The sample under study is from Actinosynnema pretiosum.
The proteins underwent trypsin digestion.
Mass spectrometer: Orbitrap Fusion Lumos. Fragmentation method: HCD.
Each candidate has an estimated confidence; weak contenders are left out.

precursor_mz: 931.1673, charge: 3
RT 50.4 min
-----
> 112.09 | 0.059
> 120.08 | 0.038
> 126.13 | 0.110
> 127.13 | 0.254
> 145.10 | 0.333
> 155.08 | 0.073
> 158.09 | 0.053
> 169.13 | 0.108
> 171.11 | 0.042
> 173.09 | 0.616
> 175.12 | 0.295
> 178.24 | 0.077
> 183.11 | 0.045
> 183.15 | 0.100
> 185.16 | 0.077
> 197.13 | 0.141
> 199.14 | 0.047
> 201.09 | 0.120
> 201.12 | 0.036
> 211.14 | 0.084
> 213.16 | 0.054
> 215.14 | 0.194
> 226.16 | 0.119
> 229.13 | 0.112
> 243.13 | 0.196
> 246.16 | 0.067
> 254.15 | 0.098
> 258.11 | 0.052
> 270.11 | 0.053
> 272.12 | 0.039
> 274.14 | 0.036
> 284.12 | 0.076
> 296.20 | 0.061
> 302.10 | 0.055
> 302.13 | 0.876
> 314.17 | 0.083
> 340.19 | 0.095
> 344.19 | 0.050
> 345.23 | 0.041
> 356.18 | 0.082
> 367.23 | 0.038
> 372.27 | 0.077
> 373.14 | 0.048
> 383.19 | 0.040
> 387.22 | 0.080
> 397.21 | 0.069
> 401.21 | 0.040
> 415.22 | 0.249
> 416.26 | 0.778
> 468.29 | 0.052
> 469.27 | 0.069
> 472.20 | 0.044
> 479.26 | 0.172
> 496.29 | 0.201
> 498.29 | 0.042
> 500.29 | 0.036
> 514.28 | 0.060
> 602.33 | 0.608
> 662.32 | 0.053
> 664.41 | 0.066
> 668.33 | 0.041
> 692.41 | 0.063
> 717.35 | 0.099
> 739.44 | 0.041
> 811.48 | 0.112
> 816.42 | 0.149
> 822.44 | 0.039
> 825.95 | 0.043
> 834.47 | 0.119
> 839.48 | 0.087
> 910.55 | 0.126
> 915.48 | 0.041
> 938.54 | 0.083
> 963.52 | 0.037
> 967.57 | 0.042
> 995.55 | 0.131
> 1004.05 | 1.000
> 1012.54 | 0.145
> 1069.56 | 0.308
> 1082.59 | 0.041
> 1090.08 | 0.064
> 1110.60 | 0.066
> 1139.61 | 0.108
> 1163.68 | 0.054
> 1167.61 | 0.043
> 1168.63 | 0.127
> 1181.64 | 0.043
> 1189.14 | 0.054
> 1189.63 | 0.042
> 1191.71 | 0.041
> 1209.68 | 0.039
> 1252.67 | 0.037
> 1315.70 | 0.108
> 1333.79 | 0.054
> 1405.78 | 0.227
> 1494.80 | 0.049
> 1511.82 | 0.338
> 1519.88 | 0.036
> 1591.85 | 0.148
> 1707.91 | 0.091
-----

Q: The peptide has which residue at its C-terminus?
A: Arginine, written R.

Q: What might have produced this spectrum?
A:
  TAELVVGDPLERPVFVGPVVDADAVAR - high, 99%

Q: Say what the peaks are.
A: {"Imm-R-NH3": 112.09, "Imm-F": 120.08, "a2": 145.10, "b2-H2O": 155.08, "y1-NH3": 158.09, "int(PV-CO)": 169.13, "int(AV)": 171.11, "b2": 173.09, "y1": 175.12, "int(PL-CO)": 183.15, "int(LV-CO)": 185.16, "int(PV)": 197.13, "int(VV)": 199.14, "int(AE)": 201.09, "int(PL)": 211.14, "int(LV)": 213.16, "int(EL-CO)": 215.14, "y2-NH3": 229.13, "int(EL)": 243.13, "y2": 246.16, "int(VGP)": 254.15, "int(ADA)": 258.11, "int(GDP)": 270.11, "int(VGD)": 272.12, "a3": 274.14, "b3-H2O": 284.12, "int(PVV)": 296.20, "int(DAD)": 302.10, "b3": 302.13, "int(AEL)": 314.17, "int(PLE)": 340.19, "int(PVF)": 344.19, "y3": 345.23, "int(DADA)": 373.14, "int(GDPL)": 383.19, "a4": 387.22, "b4-H2O": 397.21, "b4": 415.22, "y4": 416.26, "int(PLER)": 496.29, "int(PVFVG)": 500.29, "b5": 514.28, "y6": 602.33, "int(PLERPV)": 692.41, "y7": 717.35, "y8": 816.42, "y16-NH3^2+": 825.95, "y16^2+": 834.47, "y9": 915.48, "b10": 995.55, "y19^2+": 1004.05, "y10": 1012.54, "y11": 1069.56, "y21^2+": 1090.08, "y22^2+": 1139.61, "y12": 1168.63, "y23^2+": 1189.14, "y13": 1315.70, "y15-NH3": 1494.80, "y15": 1511.82}